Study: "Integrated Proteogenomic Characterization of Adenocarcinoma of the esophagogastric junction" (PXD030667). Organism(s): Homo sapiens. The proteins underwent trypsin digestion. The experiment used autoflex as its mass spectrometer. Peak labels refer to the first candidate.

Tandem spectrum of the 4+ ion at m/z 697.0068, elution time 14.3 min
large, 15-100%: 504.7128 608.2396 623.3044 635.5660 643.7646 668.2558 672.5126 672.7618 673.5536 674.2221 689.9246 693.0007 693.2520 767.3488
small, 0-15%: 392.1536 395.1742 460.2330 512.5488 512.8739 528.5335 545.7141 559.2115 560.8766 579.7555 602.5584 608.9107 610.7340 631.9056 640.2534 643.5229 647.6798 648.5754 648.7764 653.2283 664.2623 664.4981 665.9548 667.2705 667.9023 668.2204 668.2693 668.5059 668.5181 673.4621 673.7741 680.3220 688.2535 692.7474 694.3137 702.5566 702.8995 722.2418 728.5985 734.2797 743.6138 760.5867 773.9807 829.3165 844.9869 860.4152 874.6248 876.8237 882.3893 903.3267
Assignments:
* 460.2330 = y4
* 623.3044 = y5
* 680.3220 = y6
* 767.3488 = y7
* 882.3893 = y8
* 610.7340 = y11^2
* 844.9869 = y21^3
* 668.2558 = y22^4
* 673.5536 = b16^3
* 504.7128 = y10-H3PO4^2
* 829.3165 = b7-H2O
* 903.3267 = b15-H3PO4^2
* 672.5126 = precursor-H3PO4^4
* 692.7474 = precursor-NH3^4
* 668.5059 = y22^4 iso1
* 672.7618 = precursor-H3PO4^4 iso1
* 693.0007 = precursor-NH3^4 iso1
* 693.2520 = precursor-NH3^4 iso2
Likeliest peptide: DHDHLDNHRES(ph)ENS(ph)GDSGYPSEK, very likely
PTMs: phosphorylation on S11 and phosphorylation on S14
Monoisotopic mass: 2784.0086 Da
Backbone bonds with an ion: 8 of 22
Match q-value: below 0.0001
Protein: Eukaryotic elongation factor 2 kinase (EEF2K, O00418)
Taxon: Homo sapiens
Neutral mass: 2783.998 Da
Order not fixed by the main ion series: D3-E12, N13-G15, P20-K23